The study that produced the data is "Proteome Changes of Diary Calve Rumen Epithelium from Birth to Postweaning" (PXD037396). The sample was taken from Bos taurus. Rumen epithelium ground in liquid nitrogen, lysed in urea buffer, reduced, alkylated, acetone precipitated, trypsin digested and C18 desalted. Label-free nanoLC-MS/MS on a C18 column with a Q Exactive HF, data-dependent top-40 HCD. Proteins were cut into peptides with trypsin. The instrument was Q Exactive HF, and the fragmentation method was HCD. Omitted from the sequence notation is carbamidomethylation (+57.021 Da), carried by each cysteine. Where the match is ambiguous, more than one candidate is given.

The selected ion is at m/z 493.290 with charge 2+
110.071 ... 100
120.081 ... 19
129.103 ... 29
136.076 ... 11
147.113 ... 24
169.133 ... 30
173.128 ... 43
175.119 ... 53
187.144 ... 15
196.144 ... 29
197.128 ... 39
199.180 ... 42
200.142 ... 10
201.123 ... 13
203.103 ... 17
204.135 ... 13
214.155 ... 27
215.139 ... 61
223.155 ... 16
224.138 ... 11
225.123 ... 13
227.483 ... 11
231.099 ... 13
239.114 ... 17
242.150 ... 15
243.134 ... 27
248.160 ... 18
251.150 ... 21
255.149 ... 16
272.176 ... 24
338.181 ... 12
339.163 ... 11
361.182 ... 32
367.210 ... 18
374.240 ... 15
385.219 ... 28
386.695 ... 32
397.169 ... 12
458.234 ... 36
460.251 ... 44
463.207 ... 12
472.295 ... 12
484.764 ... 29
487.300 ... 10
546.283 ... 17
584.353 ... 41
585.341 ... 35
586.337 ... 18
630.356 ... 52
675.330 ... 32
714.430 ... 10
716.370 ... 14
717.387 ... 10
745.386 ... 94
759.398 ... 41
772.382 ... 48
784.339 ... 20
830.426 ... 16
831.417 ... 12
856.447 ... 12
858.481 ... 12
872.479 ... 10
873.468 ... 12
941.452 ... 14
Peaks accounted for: 147.113 [y1 +K], 204.135 [y2 +G], 374.240 [y4 +GL], 630.356 [y7 +GQA], 759.398 [y8 +E], 872.479 [y9 +L], 129.103 [y1-H2O], 199.180 [a2]
Possible peptides: {"LLEGQAGLGK": 0.90}
PTMs: none; Intensity explained: 14%; Bond coverage: 6 of 9; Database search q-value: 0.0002; From protein: EMILIN-1 (EMILIN1, E1BLS8); Location: 789-798; Organism: Bos taurus; Residues whose order the peaks leave open: G4-A6, G7-L8